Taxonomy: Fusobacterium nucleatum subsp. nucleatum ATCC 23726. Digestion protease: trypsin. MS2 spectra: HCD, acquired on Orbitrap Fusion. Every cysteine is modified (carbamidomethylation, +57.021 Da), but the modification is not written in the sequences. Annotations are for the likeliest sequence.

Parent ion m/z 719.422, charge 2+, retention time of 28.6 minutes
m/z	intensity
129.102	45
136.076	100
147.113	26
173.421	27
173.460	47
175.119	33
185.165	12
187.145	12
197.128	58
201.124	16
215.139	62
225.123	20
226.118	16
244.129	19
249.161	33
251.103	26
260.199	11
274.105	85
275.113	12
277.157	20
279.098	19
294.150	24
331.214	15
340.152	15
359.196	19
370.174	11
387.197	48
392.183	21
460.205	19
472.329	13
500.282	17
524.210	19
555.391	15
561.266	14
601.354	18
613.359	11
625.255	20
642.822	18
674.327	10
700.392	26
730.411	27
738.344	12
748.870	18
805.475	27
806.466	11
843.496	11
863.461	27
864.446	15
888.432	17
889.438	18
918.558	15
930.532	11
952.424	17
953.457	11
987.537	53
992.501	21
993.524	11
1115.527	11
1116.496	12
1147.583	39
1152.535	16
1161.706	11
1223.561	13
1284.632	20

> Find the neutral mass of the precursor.
1436.829 Da, which is the difference m/z − 1.00728 multiplied by 2.

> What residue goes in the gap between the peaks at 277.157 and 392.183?
The gap equals 115.026 and corresponds to aspartate (D), which has a residue mass of 115.027.

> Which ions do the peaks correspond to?
147.113 y1 +K, 260.199 y2 +I, 555.391 y5 +PVV, 805.475 y7 +SY, 918.558 y8 +I, 1161.706 y10 +DK, 277.157 b2 +YL, 392.183 b3 +D, 129.102 y1-H2O, 249.161 a2, 136.076 imm Y

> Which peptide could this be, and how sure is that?
- YLDKISYPVVIK (0.99)

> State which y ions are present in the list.
y1, y2, y5, y7, y8 and y10.